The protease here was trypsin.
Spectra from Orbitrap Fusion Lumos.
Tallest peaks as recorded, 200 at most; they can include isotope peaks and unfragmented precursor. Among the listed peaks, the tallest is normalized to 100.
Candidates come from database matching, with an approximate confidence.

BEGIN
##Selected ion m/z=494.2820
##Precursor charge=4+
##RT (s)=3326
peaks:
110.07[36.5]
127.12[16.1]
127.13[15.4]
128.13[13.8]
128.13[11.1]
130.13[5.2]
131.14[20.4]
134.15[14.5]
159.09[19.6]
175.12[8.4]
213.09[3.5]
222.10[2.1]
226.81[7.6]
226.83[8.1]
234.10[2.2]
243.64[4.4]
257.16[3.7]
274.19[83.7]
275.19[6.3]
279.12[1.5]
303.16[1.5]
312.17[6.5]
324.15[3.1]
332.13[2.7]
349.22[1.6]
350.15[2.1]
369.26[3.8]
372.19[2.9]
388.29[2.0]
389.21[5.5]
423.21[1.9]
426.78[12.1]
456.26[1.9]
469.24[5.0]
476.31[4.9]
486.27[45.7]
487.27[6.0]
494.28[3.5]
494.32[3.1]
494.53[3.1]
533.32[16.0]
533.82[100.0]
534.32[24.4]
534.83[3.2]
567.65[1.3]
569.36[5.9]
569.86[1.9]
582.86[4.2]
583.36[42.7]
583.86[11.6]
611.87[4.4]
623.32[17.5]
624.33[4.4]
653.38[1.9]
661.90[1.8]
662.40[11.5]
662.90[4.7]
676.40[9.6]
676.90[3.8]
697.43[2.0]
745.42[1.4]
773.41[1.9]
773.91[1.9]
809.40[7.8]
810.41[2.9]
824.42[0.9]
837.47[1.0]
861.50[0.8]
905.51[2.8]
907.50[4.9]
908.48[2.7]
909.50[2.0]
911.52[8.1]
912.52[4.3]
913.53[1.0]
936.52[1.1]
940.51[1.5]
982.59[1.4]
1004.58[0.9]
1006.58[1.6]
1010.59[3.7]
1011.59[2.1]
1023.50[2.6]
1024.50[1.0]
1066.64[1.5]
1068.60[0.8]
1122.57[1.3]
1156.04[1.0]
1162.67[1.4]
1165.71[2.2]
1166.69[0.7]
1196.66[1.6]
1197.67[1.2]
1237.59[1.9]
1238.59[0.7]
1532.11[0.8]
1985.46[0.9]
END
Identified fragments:
y1 +R 175.12
y2 +V 274.19
y3 +D 389.21
y4 +P 486.27
y4²⁺ 243.64
y5 +H 623.32
y5²⁺ 312.17
y6 +W 809.40
y7 +V 908.48
y8 +D 1023.50
y9 +V 1122.57
y10 +D 1237.59
b1²⁺ +(tmtpro)-K(tmtpro) 369.26
b2²⁺ +D 426.78
b3²⁺ +V 476.31
b4 +D 1066.64
b4²⁺ 533.82
b5 +V 1165.71
b5²⁺ 583.36
b6²⁺ +W 676.40
b9³⁺ +HPD 567.65
y2-NH3 257.16
y3-NH3 372.19
y4-NH3 469.24
y5-H2O²⁺ 303.16
precursor⁴⁺ 494.28
PD internal 213.09
WH internal 324.15
HPD internal 350.15
VWH internal 423.21
Imm-H 110.07
Imm-W 159.09
tag reporter 127.12
tag reporter 127.13
tag reporter 128.13
tag reporter 128.13
tag reporter 130.13
tag reporter 131.14
tag reporter 134.15
y2 M+1 275.19
y4 M+1 487.27
precursor⁴⁺ M+1 494.53
b4²⁺ M+1 534.32
b4²⁺ M+2 534.83
b5²⁺ M+1 583.86
y5 M+1 624.33
b6²⁺ M+1 676.90
y6 M+1 810.41
y8 M+1 1024.50
y10 M+1 1238.59
Peptide call: (tmtpro)-K(tmtpro)DVDVWHPDVR
How sure: 99%
Theoretical neutral mass: 1973.0980 Da; Precursor mass error: +0.5 ppm; Matched intensity: 82%; Backbone bonds with an ion: 10 of 10; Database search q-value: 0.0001; Precursor neutral mass: 1973.099 Da; Residues the ladder does not order: none